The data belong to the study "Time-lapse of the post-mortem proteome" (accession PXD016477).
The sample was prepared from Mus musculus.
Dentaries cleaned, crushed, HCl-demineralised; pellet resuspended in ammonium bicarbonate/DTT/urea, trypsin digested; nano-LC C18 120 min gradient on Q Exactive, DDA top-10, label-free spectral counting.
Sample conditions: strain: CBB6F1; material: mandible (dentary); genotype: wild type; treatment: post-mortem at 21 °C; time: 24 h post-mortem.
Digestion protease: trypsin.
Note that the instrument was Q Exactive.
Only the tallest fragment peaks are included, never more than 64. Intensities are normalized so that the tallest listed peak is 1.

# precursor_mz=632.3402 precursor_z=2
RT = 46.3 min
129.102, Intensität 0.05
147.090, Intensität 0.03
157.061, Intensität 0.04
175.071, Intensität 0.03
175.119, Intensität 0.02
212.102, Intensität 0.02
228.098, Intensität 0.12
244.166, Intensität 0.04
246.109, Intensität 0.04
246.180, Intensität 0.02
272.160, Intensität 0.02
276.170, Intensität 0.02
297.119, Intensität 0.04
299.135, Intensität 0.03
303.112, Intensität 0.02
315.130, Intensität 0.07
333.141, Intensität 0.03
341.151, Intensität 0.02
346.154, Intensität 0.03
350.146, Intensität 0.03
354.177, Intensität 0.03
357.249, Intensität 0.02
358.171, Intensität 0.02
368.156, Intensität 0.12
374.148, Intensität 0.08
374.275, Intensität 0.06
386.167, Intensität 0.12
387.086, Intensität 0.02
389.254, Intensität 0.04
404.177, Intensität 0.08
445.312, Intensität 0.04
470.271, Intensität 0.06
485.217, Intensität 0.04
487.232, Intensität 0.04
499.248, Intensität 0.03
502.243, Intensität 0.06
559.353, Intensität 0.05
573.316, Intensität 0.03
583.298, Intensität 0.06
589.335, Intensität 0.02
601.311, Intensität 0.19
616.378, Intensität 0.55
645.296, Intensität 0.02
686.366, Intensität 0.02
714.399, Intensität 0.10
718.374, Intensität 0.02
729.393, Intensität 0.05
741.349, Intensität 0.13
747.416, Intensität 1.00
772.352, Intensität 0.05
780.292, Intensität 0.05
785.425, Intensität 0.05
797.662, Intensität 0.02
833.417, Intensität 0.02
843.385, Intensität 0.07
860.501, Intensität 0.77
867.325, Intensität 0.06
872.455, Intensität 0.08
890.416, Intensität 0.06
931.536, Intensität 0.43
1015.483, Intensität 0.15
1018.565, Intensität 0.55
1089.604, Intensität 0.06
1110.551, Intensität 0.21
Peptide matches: {"SSASAIMGNAKVK": 0.99}
Mods: none
Mass error: +0.5 ppm
Bonds covered: 10 of 12
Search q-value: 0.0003
Peptide ends: one end was not made by the enzyme
Assigned peaks: 129.102 [y1-H2O]; 157.061 [b2-H2O]; 175.071 [b2]; 228.098 [b3-H2O]; 246.109 [b3]; 246.180 [y2]; 272.160 [SAI internal]; 303.112 [MGN internal]; 315.130 [b4-H2O]; 333.141 [b4]; 357.249 [y3-NH3]; 374.148 [MGNA internal]; 374.275 [y3]; 386.167 [b5-H2O]; 404.177 [b5]; 445.312 [y4]; 499.248 [b6-H2O]; 559.353 [y5]; 616.378 [y6]; 747.416 [y7]; 860.501 [y8]; 931.536 [y9]; 1018.565 [y10]; 1089.604 [y11]